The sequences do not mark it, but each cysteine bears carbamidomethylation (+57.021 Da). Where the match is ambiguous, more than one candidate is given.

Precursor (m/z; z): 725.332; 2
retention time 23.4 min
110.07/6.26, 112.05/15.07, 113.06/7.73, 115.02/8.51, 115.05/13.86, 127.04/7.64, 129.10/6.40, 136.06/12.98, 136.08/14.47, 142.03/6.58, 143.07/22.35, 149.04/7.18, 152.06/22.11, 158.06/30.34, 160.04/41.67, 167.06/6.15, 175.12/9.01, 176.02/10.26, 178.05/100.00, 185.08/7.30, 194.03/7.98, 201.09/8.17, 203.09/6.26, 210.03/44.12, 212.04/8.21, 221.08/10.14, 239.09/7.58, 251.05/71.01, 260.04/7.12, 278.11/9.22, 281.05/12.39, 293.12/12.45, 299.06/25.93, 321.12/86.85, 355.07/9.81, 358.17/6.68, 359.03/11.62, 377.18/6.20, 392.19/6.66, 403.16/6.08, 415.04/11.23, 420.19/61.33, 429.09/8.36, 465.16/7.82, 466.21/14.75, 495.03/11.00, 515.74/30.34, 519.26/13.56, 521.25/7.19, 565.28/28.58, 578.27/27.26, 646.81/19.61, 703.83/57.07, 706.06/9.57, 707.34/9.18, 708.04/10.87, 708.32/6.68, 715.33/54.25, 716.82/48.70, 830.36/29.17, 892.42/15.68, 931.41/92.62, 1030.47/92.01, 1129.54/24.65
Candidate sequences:
#1 [Carbamyl]-NYVVTDHGSCVR (confidence 0.85)
#2 another sequence or form (confidence 0.15)
Formula: C59H92N20O21S; Monoisotopic mass: 1448.6467 Da; Matched intensity: 51%; Species: Homo sapiens; Residues the ladder does not order: S9-V11
Peak identities: {"110.07": "Imm-H", "136.08": "Imm-Y", "158.06": "b1", "175.12": "y1", "293.12": "a2", "321.12": "b2", "358.17": "y6 2+", "392.19": "a3", "403.16": "b3-NH3", "420.19": "b3", "466.21": "y8 2+", "515.74": "y9 2+", "519.26": "b4", "521.25": "y4", "565.28": "y10 2+", "578.27": "y5", "646.81": "y11 2+", "715.33": "y6", "716.82": "precursor-NH3 2+", "830.36": "y7", "931.41": "y8", "1030.47": "y9", "1129.54": "y10"}

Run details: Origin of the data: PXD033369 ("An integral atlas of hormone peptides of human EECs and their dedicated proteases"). The specimen is from Homo sapiens. Lysates: urea lysis, methanol/chloroform peptide extraction; supernatants acidified. Reduction/alkylation, Oasis HLB SPE. Nano-LC C18 (Poroshell 50 cm), 95 min gradient, Orbitrap Exploris 480 DDA, stepped HCD. Sample conditions: genotype: CPE knockout. The proteins underwent trypsin digestion. Acquired on Orbitrap Exploris 480.